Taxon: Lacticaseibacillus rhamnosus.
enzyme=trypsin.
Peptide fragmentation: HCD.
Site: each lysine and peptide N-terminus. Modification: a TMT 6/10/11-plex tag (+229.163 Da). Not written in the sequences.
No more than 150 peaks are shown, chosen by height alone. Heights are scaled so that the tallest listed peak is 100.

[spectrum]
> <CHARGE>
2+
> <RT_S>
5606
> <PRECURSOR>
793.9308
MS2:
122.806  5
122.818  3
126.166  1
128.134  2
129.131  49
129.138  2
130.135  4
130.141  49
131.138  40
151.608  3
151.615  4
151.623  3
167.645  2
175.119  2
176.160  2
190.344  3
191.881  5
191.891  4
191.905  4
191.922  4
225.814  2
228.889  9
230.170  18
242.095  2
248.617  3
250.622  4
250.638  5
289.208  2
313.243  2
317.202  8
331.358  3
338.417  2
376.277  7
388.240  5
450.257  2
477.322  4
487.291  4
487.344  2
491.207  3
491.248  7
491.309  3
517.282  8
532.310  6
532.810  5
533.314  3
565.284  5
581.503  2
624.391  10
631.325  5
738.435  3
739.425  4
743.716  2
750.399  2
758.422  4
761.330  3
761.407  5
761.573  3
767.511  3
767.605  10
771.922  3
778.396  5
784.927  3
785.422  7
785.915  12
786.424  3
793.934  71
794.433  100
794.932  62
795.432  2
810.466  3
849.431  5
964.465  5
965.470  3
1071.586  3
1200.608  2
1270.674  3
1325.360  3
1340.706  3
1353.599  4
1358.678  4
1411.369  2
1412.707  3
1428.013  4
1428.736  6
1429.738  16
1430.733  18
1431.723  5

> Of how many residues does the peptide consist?
Residues: 10.

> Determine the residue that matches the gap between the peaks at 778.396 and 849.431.
A residue mass of 71.037, that of alanine (A), matches the observed gap of 71.035.

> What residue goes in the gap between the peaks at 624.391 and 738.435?
Delta = 114.044; match: asparagine (N) (residue mass 114.043).

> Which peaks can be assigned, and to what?
376.277 = y1 +K | 477.322 = y2 +T | 624.391 = y3 +F | 738.435 = y4 +N | 1270.674 = y9 | 317.202 = b1 +S | 388.240 = b2 +A | 517.282 = b3 +E | 631.325 = b4 +N | 778.396 = b5 +F | 849.431 = b6 +A | 289.208 = a1 | 750.399 = a5 | 784.927 = precursor-H2O²⁺ | 785.422 = precursor-NH3²⁺ | 793.934 = precursor²⁺ | 230.170 = cleaved tag | 128.134 = tag reporter | 129.131 = tag reporter | 129.138 = tag reporter | 130.135 = tag reporter | 130.141 = tag reporter | 131.138 = tag reporter | 794.433 = precursor²⁺ M+1 | 794.932 = precursor²⁺ M+2 | 795.432 = precursor²⁺ M+3

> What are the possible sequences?
1. SAENFANFTK	0.99

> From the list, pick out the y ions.
y1, y2, y3, y4 and y9.

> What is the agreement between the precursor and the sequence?
The error is -2.2 ppm, given a calculated m/z of 793.9326.

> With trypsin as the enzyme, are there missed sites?
The peptide contains none.

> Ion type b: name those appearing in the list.
b1, b2, b3, b4, b5 and b6.